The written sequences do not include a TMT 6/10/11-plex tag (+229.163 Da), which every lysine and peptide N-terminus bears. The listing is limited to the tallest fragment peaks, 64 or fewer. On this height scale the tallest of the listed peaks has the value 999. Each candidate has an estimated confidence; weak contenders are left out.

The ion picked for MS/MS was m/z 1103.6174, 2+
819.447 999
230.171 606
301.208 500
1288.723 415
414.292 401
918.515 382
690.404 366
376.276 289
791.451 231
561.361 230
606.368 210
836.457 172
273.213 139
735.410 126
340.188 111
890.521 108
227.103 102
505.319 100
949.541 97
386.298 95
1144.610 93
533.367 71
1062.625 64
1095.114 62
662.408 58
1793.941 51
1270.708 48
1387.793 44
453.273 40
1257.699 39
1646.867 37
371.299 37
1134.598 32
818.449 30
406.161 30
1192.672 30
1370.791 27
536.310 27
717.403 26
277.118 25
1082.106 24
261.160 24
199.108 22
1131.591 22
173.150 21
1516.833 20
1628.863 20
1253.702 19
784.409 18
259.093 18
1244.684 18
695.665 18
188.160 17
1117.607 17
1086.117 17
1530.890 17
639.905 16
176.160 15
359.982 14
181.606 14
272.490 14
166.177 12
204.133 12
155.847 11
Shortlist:
1. ALFEEVPELLTETEK (very strong)
Mods: only the fixed ones; Elemental formula: C95[13C]8H166N18[15N]2O32; Monoisotopic mass: 2205.2186 Da; Intensity explained: 92%; Backbone bonds with an ion: 13 of 14; Precursor neutral mass: 2205.220 Da
Peak identities:
| m/z | ion |
|---|---|
| 199.11 | PE-CO internal |
| 227.10 | PE internal |
| 230.17 | tag ion |
| 259.09 | EE internal |
| 261.16 | LF internal |
| 273.21 | a_1 |
| 277.12 | FE internal |
| 301.21 | b_1 |
| 340.19 | PEL internal |
| 376.28 | y_1 |
| 386.30 | a_2 |
| 406.16 | FEE internal |
| 414.29 | b_2 |
| 453.27 | PELL internal |
| 505.32 | y_2 |
| 533.37 | a_3 |
| 561.36 | b_3 |
| 606.37 | y_3 |
| 662.41 | a_4 |
| 690.40 | b_4 |
| 717.40 | y_4-H2O |
| 735.41 | y_4 |
| 791.45 | a_5 |
| 818.45 | y_5-H2O |
| 819.45 | b_5 |
| 836.46 | y_5 |
| 890.52 | a_6 |
| 918.52 | b_6 |
| 949.54 | y_6 |
| 1062.63 | y_7 |
| 1095.11 | p-NH3²⁺ |
| 1144.61 | b_8 |
| 1257.70 | b_9 |
| 1270.71 | y_9-H2O |
| 1288.72 | y_9 |
| 1370.79 | b_10 |
| 1387.79 | y_10 |
| 1516.83 | y_11 |
| 1628.86 | y_12-NH3 |

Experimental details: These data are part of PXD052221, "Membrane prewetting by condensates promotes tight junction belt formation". Origin (species): Canis lupus familiaris. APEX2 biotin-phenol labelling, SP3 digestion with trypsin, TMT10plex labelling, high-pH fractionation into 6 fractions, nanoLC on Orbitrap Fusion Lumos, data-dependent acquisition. Sample details: strain: MDCK-II. Digestion of the proteins employed trypsin. Acquired on Orbitrap Fusion Lumos.